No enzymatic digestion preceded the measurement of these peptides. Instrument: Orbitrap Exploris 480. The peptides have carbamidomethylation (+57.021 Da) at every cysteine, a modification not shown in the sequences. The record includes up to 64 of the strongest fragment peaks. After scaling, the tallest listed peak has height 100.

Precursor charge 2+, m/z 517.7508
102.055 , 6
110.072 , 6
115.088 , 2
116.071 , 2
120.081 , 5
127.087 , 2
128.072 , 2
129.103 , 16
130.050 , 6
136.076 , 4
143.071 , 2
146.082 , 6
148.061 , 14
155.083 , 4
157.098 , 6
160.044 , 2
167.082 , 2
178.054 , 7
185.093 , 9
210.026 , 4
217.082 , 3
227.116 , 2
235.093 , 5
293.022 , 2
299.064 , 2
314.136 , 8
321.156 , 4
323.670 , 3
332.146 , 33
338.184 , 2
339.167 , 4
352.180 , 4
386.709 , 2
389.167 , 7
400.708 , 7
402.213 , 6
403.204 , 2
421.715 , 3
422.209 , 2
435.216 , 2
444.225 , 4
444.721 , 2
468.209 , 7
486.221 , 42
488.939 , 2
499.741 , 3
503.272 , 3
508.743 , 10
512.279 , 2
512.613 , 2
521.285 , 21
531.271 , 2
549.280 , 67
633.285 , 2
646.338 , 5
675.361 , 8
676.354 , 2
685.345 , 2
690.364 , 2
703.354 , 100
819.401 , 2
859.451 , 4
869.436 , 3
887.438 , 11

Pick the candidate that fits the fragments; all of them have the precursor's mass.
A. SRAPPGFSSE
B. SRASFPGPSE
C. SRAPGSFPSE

Choice B (SRASFPGPSE).

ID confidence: secure, 99%
Fragment matches: {"703.354": "b7", "549.280": "b5", "486.221": "y5", "332.146": "y3", "521.285": "a5", "148.061": "y1", "887.438": "b9", "508.743": "precursor-H2O++", "185.093": "int. PS", "314.136": "y3-H2O", "675.361": "a7", "389.167": "y4", "400.708": "b8++", "468.209": "y5-H2O", "102.055": "E immonium", "157.098": "int. PS-CO", "130.050": "y1-H2O", "402.213": "b4", "646.338": "b6", "235.093": "y2", "120.081": "F immonium", "155.083": "int. PG", "444.225": "b9++", "339.167": "int. PGPS", "352.180": "b7++", "859.451": "a9", "323.670": "b6++", "217.082": "y2-H2O", "869.436": "b9-H2O", "127.087": "int. PG-CO", "435.216": "b9-H2O++", "167.082": "int. PS-H2O", "633.285": "y6", "531.271": "b5-H2O", "685.345": "b7-H2O", "227.116": "b2-NH3"}